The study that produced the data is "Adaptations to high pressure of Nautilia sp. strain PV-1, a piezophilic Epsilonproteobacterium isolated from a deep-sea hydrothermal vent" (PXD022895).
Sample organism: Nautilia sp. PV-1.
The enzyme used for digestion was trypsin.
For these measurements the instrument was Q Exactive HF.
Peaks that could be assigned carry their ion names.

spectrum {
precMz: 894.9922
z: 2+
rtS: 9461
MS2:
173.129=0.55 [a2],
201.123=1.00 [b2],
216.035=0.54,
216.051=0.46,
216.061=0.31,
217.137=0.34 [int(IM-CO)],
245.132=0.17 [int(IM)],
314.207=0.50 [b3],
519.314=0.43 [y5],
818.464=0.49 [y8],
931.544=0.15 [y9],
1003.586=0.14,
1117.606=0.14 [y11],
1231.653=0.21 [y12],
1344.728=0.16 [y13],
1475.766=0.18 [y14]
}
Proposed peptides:
1. TVIMLNDAIDAISTALK (99%)
PTMs: none
Molecular formula: C78H137N19O26S
Precursor mass error: -0.2 ppm
Explained intensity: 75%
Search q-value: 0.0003
Protein: Methyl-accepting chemotaxis sensory transducer (NAMH_0537, B9L8J5)
Residues: 137-153
Measured neutral mass: 1787.970 Da